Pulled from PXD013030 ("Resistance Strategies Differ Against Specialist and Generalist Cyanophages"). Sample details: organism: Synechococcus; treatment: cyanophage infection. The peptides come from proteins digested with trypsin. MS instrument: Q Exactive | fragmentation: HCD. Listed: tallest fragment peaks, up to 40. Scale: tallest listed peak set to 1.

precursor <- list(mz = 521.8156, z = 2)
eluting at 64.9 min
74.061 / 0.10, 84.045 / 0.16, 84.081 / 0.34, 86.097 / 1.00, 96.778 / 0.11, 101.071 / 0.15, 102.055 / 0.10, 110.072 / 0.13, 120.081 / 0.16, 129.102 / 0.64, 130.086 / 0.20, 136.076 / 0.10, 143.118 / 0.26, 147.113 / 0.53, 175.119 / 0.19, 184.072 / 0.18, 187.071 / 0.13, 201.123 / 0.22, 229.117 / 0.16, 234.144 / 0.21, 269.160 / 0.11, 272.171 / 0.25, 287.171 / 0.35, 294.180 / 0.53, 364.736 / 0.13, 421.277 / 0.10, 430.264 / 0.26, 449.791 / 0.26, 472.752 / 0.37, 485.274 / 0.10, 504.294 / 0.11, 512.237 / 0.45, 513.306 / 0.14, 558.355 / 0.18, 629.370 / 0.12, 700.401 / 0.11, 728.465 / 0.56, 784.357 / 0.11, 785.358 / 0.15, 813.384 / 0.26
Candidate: GSGIGIKPVSK
Match confidence: confident, 99%
Elemental formula: C46H83N13O14 | Calculated mass: 1041.6182 Da | Precursor error: -1.5 ppm | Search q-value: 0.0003
Annotation:
74.061 / 0.10 unassigned, 84.045 / 0.16 unassigned, 84.081 / 0.34 imm. K-NH3, 86.097 / 1.00 imm. L/I, 96.778 / 0.11 unassigned, 101.071 / 0.15 unassigned, 102.055 / 0.10 unassigned, 110.072 / 0.13 unassigned, 120.081 / 0.16 unassigned, 129.102 / 0.64 y_1-H2O, 130.086 / 0.20 y_1-NH3, 136.076 / 0.10 unassigned, 143.118 / 0.26 unassigned, 147.113 / 0.53 y_1, 175.119 / 0.19 unassigned, 184.072 / 0.18 b_3-H2O, 187.071 / 0.13 unassigned, 201.123 / 0.22 unassigned, 229.117 / 0.16 unassigned, 234.144 / 0.21 y_2, 269.160 / 0.11 unassigned, 272.171 / 0.25 unassigned, 287.171 / 0.35 unassigned, 294.180 / 0.53 unassigned, 364.736 / 0.13 y_7²⁺, 421.277 / 0.10 y_8²⁺, 430.264 / 0.26 y_4, 449.791 / 0.26 y_9²⁺, 472.752 / 0.37 unassigned, 485.274 / 0.10 b_6, 504.294 / 0.11 unassigned, 512.237 / 0.45 unassigned, 513.306 / 0.14 prec-NH3²⁺, 558.355 / 0.18 y_5, 629.370 / 0.12 unassigned, 700.401 / 0.11 unassigned, 728.465 / 0.56 y_7, 784.357 / 0.11 unassigned, 785.358 / 0.15 unassigned, 813.384 / 0.26 unassigned